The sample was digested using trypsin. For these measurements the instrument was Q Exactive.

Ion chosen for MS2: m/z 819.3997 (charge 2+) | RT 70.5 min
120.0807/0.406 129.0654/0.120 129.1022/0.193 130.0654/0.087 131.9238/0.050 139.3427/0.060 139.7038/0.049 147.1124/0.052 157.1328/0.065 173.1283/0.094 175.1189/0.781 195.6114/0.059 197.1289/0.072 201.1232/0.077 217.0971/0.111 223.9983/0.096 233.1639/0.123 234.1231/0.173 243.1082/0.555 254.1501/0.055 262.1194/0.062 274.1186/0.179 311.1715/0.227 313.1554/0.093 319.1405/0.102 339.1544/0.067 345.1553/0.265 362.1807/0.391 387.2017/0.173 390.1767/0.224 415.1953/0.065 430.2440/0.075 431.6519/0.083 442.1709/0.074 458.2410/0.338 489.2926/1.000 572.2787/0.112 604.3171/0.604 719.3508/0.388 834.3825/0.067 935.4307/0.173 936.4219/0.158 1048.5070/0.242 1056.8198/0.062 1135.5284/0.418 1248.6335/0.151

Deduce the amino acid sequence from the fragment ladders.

Taking the precursor at m/z 819.3997 with its charge of 2+, we get a neutral mass of 1636.785 Da.

In the y series, reading runs from the C-terminus and begins at water plus a proton (19.018):
y1 175.1189: +156.1011 = R
y3 489.2926: +314.1737 = a gap consistent with K + W
y4 604.3171: +115.0245 = D
y5 719.3508: +115.0337 = D
y6 834.3825: +115.0317 = D
y7 935.4307: +101.0482 = T
y8 1048.5070: +113.0763 = L/I
y9 1135.5284: +87.0214 = S
Gap from the last y ion to MH+: 502.26 = a stretch that the mass alone does not identify

The b series is read from the N-terminus and starts from a proton (1.007):
b? 129.0654: +128.0581 = a gap consistent with Q, or A + G
b? 243.1082: +114.0428 = N
b? 390.1767: +147.0685 = F

The complement of y 1135.5284 lies 113.09 from b 390.1767: L/I

That gives {128.0581}NFLSLTDDD{314.1737}R; these steps do not settle the rest. Read L as L or I.

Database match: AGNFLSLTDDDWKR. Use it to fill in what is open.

AG weighs 128.059, for the gap of 128.0581.
WK weighs 314.174, for the gap of 314.1737.
Its calculated mass is 1636.785 Da, and the precursor gives 1636.785.

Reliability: very high, 99%
Peaks accounted for: 175.1189 is y1 | 489.2926 is y3 | 604.3171 is y4 | 719.3508 is y5 | 834.3825 is y6 | 935.4307 is y7 | 1048.5070 is y8 | 1135.5284 is y9 | 1248.6335 is y10 | 129.0654 is b2 | 243.1082 is b3 | 390.1767 is b4 | 572.2787 is b6-H2O | 362.1807 is a4 | 173.1283 is internal LS-CO | 201.1232 is internal LS | 234.1231 is internal NF-CO | 262.1194 is internal NF | 319.1405 is internal GNF | 120.0807 is immonium F